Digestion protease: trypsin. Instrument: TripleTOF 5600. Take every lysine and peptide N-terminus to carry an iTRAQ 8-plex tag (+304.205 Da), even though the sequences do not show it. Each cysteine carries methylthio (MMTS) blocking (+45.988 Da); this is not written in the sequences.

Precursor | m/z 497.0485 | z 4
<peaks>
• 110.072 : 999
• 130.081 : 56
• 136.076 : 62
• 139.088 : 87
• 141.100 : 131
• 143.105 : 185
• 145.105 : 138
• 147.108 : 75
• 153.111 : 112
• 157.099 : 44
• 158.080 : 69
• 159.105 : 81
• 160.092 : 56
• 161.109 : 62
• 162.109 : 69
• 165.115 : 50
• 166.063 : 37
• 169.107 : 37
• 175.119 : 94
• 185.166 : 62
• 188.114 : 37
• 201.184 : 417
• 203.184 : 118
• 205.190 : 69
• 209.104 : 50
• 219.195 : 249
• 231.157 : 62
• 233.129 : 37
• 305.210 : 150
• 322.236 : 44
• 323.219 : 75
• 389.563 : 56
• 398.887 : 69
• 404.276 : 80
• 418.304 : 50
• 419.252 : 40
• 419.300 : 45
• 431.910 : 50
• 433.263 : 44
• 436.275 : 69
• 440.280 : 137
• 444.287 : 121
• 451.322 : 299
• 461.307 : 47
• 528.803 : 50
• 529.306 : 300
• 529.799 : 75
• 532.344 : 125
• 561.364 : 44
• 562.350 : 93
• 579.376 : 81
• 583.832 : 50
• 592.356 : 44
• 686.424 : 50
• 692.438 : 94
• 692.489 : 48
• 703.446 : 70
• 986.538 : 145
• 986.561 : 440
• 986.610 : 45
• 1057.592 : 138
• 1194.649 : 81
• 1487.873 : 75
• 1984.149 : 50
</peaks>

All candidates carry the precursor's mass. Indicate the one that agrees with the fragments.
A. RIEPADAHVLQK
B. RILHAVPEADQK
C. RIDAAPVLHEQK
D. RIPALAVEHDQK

Answer: A, RIEPADAHVLQK. The b and y ion matches total 12 for A, 4 for B, 4 for C and 4 for D.

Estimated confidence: firm
Marked peaks:
mz,ion
110.07,immonium H
986.56,b6
529.31,b7^2+
451.32,y1
305.21,cleaved tag
1057.59,b7
562.35,y2-17
1194.65,b8
579.38,y2
703.45,b3
398.89,b8^3+
436.28,b5^2+
231.16,b1^2+
209.10,int. AH
431.91,b9^3+
686.42,b3-17
461.31,b1
561.36,y2-18